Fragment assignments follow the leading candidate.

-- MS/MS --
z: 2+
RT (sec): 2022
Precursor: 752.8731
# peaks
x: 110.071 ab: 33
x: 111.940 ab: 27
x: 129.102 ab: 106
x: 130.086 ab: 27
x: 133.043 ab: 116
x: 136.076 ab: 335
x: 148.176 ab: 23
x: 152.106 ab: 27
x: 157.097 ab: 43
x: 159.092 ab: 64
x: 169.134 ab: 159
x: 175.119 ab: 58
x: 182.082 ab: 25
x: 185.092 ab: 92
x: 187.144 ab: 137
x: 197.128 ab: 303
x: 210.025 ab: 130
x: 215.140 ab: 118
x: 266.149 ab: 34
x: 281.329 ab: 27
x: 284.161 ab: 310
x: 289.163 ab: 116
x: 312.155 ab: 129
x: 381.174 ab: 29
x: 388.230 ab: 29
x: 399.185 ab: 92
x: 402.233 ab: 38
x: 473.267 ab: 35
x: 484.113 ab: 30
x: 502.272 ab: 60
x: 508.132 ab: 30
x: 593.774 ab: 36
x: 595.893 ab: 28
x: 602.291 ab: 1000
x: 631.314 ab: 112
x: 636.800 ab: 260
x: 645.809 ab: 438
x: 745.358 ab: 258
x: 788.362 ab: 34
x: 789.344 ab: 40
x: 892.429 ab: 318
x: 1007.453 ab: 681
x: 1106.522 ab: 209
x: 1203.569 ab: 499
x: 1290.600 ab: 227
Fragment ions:
ion	m/z
y10²⁺	602.291
y8	1007.453
y10	1203.569
y11²⁺	645.809
y7	892.429
b3-H2O	284.161
b2-H2O	197.128
y11-H2O²⁺	636.800
y6	745.358
y11	1290.600
y9	1106.522
a2	187.144
internal-PVD	312.155
b2	215.140
y2	289.163
y5	631.314
internal-SPVD	399.185
internal-SP	185.092
y4	502.272
y1	175.119
internal-SP-CO	157.097
y10-NH3²⁺	593.774
y3	388.230
Rank 1: LTSPVDFNENVNR [99%]
Modifications: none; Molecular formula: C64H101N19O23; Calculated mass: 1503.7318 Da; Precursor mass error: -0.1 ppm; Matched intensity: 80%; Bonds covered: 11 of 12; Observed mass: 1503.732 Da; Order not fixed by the main ion series: L1-T2

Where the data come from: Bottom-up proteomic characterization of crude venom from the Amazonian scorpion Tityus metuendus, part of a comparison of venoms from three Amazonian scorpion species with Tityus serrulatus as reference. This dataset holds a single run of T. metuendus venom digested with the multi-enzymatic limited digestion (MELD) protocol. The sample: organism: Tityus metuendus; material: crude soluble venom; extract: multi-enzymatic limited digestion (trypsin, Glu-C, chymotrypsin); method: nanoLC-MS/MS, Q Exactive Plus, positive mode, DDA Top12. The experiment used HCD for fragmentation.